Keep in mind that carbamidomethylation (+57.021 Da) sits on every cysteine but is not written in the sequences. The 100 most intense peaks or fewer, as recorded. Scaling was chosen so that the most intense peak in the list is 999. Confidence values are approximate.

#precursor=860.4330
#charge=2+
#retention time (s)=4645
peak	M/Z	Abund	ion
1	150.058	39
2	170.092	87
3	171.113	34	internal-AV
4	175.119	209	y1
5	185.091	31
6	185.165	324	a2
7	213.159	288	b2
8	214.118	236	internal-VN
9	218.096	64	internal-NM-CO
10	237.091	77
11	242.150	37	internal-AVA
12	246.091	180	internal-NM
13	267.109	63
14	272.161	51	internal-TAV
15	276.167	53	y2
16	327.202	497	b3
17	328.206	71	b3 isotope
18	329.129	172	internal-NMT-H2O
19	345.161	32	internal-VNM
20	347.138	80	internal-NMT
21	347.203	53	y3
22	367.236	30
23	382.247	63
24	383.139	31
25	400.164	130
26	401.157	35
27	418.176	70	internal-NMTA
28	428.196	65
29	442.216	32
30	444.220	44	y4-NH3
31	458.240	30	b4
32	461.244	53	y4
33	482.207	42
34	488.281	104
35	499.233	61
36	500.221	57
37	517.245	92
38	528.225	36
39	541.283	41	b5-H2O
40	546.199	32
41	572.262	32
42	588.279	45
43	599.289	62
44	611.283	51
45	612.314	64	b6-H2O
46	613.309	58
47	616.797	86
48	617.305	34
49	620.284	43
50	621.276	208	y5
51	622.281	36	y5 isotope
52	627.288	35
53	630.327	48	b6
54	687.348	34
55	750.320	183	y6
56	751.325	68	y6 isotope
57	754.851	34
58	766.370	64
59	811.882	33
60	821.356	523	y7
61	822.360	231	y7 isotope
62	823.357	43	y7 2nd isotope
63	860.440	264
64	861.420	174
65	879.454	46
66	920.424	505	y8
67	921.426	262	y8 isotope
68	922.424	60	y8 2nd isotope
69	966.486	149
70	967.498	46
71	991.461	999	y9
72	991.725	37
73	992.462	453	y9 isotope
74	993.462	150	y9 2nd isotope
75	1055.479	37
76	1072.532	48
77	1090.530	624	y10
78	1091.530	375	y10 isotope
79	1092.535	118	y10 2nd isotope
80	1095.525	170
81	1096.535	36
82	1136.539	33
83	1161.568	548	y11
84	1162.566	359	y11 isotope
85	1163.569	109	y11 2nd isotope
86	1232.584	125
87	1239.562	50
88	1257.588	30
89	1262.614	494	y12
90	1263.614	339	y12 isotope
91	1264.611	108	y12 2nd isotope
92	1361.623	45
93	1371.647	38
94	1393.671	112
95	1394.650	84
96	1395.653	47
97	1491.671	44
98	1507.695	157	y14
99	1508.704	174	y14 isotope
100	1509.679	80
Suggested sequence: IVNMTAVAVAECNATR [secure, 99%]
Elemental formula: C70H122N22O24S2; Calculated mass: 1718.8444 Da; Error: +4.1 ppm; Cleavages seen: 14 of 15; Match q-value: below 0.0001; Measured neutral mass: 1718.851 Da; Stretches of unproven order: I1-V2

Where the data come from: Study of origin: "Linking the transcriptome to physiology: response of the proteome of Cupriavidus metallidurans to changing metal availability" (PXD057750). Species: Cupriavidus metallidurans CH34. Conditions of this sample: medium: Tris-buffered mineral salt medium with sodium gluconate. Digested with trypsin. Acquisition details: instrument Orbitrap Exploris 480, fragmentation HCD.